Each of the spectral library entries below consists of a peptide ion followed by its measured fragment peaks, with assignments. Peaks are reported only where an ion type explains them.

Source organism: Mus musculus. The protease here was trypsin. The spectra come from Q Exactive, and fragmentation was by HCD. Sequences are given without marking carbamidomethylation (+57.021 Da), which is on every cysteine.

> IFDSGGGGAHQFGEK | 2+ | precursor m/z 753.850
110.071 | 19 (Imm-H)
120.080 | 100 (Imm-F)
129.102 | 45 (y1-H2O)
130.085 | 24 (y1-NH3)
147.112 | 31 (y1)
233.164 | 89 (a2)
261.158 | 36 (b2)
333.175 | 25 (y3)
480.244 | 28 (y4)
522.746 | 24 (y11 2+)
608.305 | 21 (y5)
697.304 | 27 (y14 2+)
745.356 | 25 (y6)
816.401 | 18 (y7)
873.409 | 19 (y8)
987.459 | 23 (y10)
1044.481 | 50 (y11)
1131.518 | 43 (y12)
1246.538 | 69 (y13)
1393.609 | 18 (y14)
Confidence: 0.99

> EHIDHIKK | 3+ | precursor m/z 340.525
84.044 | 23 (Imm-E-H2O)
84.081 | 100 (Imm-K-NH3)
86.096 | 45 (Imm-L/I)
101.107 | 4 (Imm-K)
102.055 | 12 (a1)
110.071 | 47 (Imm-H)
129.102 | 74 (y1-H2O)
130.086 | 19 (y1-NH3)
147.112 | 17 (y1)
249.097 | 40 (b2-H2O)
257.196 | 5 (y2-H2O)
258.181 | 3 (y2-NH3)
263.178 | 8 (y4 2+)
267.108 | 6 (b2)
275.207 | 10 (y2)
297.510 | 8 (y7 3+)
307.637 | 4 (b5-H2O 2+)
311.686 | 5 (y5-H2O 2+)
320.691 | 4 (y5 2+)
334.521 | 9 (precursor-H2O 3+)
362.181 | 3 (b3-H2O)
366.176 | 16 (internal HID)
368.228 | 4 (y6-H2O 2+)
377.233 | 5 (y6 2+)
388.290 | 5 (y3)
437.231 | 4 (b7 2+)
477.207 | 8 (b4-H2O)
614.265 | 8 (b5-H2O)
640.375 | 4 (y5)
Confidence: 0.99

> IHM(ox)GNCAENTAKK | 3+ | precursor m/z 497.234
110.071 | 47 (Imm-H)
129.102 | 100 (y1-H2O)
130.086 | 25 (y1-NH3)
133.042 | 46 (Imm-C(cam))
147.112 | 33 (y1)
223.154 | 16 (a2)
251.149 | 53 (b2)
275.207 | 30 (y2)
285.128 | 21 (b5 2+)
346.243 | 18 (y3)
365.142 | 8 (b6 2+)
398.184 | 11 (b3)
447.290 | 20 (y4)
455.205 | 13 (b4)
456.164 | 11 (internal HM(ox)GN)
505.250 | 9 (b5-CH4SO)
544.308 | 11 (y5-NH3)
561.334 | 36 (y5)
569.249 | 27 (b5)
672.366 | 13 (y6-H2O)
690.375 | 61 (y6)
729.279 | 11 (b6)
761.411 | 27 (y7)
Confidence: 0.99

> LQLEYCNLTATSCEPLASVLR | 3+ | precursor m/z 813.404
173.091 | 4 (internal TA)
175.118 | 9 (y1)
183.148 | 7 (internal PL-CO)
197.128 | 3 (internal LT-H2O)
211.143 | 3 (internal PL)
215.138 | 2 (internal LT)
225.123 | 8 (b2-NH3)
242.149 | 33 (b2)
243.133 | 4 (internal LE)
248.069 | 4 (internal SC)
262.085 | 3 (internal CE-CO)
271.176 | 2 (y2-NH3)
275.080 | 5 (internal CN)
282.180 | 3 (internal PLA)
288.202 | 4 (y2)
290.080 | 5 (internal CE)
324.100 | 4 (internal YC)
355.233 | 8 (b3)
371.192 | 2 (internal QLE)
377.112 | 3 (internal SCE)
378.241 | 9 (y7 2+)
387.270 | 4 (y3)
388.163 | 3 (internal CNL)
406.195 | 3 (internal LEY)
438.143 | 4 (internal YCN)
474.302 | 15 (y4)
484.275 | 8 (b4)
545.339 | 19 (y5)
551.222 | 2 (internal YCNL)
647.337 | 5 (b5)
658.422 | 9 (y6)
737.463 | 2 (y7-H2O)
738.451 | 3 (y7-NH3)
755.474 | 100 (y7)
807.370 | 3 (b6)
866.507 | 5 (y8-H2O)
884.517 | 23 (y8)
904.385 | 4 (b7-NH3)
921.409 | 6 (b7)
1034.492 | 5 (b8)
1044.548 | 27 (y9)
1113.570 | 2 (y10-H2O)
1117.529 | 2 (b9-H2O)
1118.526 | 3 (b9-H2O M+1)
1131.579 | 22 (y10)
1232.626 | 19 (y11)
1285.653 | 3 (y12-H2O)
1303.666 | 13 (y12)
1386.699 | 4 (y13-H2O)
1404.712 | 8 (y13)
Confidence: 0.99